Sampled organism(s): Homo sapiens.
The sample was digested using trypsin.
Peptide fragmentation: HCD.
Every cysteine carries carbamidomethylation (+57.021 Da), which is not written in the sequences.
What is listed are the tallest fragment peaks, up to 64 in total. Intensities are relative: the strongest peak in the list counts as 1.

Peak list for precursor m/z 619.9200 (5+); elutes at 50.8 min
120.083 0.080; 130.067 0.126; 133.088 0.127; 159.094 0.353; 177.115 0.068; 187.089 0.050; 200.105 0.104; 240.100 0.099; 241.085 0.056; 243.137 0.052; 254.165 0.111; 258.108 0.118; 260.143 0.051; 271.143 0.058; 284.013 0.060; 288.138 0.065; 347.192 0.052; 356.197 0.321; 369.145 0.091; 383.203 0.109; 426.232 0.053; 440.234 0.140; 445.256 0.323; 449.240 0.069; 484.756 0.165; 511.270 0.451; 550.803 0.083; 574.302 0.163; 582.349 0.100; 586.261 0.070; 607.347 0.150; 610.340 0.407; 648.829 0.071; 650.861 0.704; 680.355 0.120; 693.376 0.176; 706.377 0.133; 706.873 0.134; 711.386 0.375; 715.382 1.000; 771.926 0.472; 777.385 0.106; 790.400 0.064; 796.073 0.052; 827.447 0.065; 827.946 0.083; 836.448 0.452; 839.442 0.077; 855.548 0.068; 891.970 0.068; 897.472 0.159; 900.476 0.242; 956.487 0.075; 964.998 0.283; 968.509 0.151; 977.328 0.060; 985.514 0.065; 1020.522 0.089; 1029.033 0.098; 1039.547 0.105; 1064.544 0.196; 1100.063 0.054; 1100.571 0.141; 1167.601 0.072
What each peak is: y4 (445.256) | y5 (574.302) | y9++ (550.803) | y10++ (607.347) | y11++ (650.861) | y12++ (715.382) | y13++ (771.926) | y14++ (836.448) | y15++ (900.476) | y16++ (964.998) | y17++ (1029.033) | y18++ (1064.544) | y19++ (1100.063) | b2 (254.165) | b3 (383.203) | b4 (511.270) | b5 (610.340) | b6 (711.386) | b6++ (356.197) | b7 (897.472) | b7++ (449.240) | b8 (968.509) | b8++ (484.756) | b9 (1039.547) | b10 (1167.601) | b11++ (648.829) | b13++ (777.385) | y12-H2O++ (706.377) | y12-NH3++ (706.873) | y14-H2O++ (827.447) | y14-NH3++ (827.946) | y15-NH3++ (891.970) | y16-NH3++ (956.487) | y17-NH3++ (1020.522) | b6-H2O (693.376) | b6-H2O++ (347.192) | b7-H2O++ (440.234) | int(AQ) (200.105) | int(EL) (243.137) | int(TW-CO) (260.143) | int(AAQ) (271.143) | int(TW) (288.138) | immonium W (159.094)
Match: RPEQVTWAAQEQELESLREQLEGVNR (prob. 99%)
Elemental formula: C131H211N41O46 | Theoretical neutral mass: 3094.5432 Da | Mass error: +6.6 ppm | Share of listed intensity explained: 83% | Protein's organism: Homo sapiens | Order taken from the database: R1-P2, R18-L21, G23-R26